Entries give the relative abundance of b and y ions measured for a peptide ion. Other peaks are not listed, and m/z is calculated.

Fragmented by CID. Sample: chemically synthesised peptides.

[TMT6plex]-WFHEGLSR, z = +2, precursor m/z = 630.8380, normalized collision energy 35
262.151	6	y2
375.235	6	y3
415.213	21	b4²⁺
416.250	36	b1
423.217	3	y7²⁺
432.257	100	y4
443.724	77	b5²⁺
500.266	24	b6²⁺
543.782	25	b7²⁺
561.299	67	y5
563.318	35	b2
698.358	46	y6
700.377	82	b3
829.419	85	b4
845.426	74	y7
886.441	21	b5
999.525	22	b6
1086.557	26	b7

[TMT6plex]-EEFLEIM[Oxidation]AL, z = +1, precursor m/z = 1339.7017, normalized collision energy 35
488.255	8	b2
635.324	14	b3
748.408	25	b4
877.450	86	b5
990.535	100	b6
1137.570	44	b7
1208.607	57	b8

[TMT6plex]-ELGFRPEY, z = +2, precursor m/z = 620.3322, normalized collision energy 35
182.081	1	y1
311.124	1	y2
359.213	35	b1
384.687	2	y6²⁺
408.177	38	y3
416.748	80	b5²⁺
465.274	17	b6²⁺
472.297	20	b2
529.318	100	b3
564.278	6	y4
676.387	30	b4
711.346	5	y5
768.367	25	y6
832.488	22	b5
881.452	32	y7

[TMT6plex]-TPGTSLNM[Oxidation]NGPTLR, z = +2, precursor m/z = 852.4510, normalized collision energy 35
331.218	71	b1
687.346	57	y13²⁺
786.456	14	b6
1373.684	100	y13

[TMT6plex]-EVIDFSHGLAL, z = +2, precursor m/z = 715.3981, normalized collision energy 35
458.281	5	b2
510.303	4	y5
529.279	12	b7²⁺
557.790	76	b8²⁺
571.365	2	b3
597.336	1	y6
614.332	74	b9²⁺
649.851	100	b10²⁺
686.392	17	b4
744.404	5	y7
833.461	5	b5
920.493	13	b6
1057.552	3	b7

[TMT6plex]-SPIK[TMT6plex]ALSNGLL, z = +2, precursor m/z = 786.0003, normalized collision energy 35
317.202	9	b1
414.255	2	b2
478.321	9	b5²⁺
527.339	4	b3
534.863	21	b6²⁺
578.379	16	b7²⁺
579.376	1	y9²⁺
627.903	4	y10²⁺
635.400	54	b8²⁺
663.911	87	b9²⁺
687.404	1	y7
720.453	100	b10²⁺
884.597	4	b4
955.634	5	b5
1044.661	4	y8
1068.718	5	b6
1155.750	2	b7
1254.798	12	y10

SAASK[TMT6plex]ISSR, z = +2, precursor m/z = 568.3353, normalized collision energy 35
175.119	32	y1
230.114	28	b3
231.637	2	y4²⁺
262.151	9	y2
317.146	5	b4
337.705	4	b5²⁺
349.183	21	y3
394.247	7	b6²⁺
410.266	19	y5²⁺
437.763	9	b7²⁺
453.782	46	y6²⁺
462.267	33	y4
481.279	32	b8²⁺
489.301	100	y7²⁺
524.819	40	y8²⁺
674.403	65	b5
787.488	75	b6
819.525	11	y5
874.520	37	b7
906.557	44	y6
961.552	79	b8
977.594	65	y7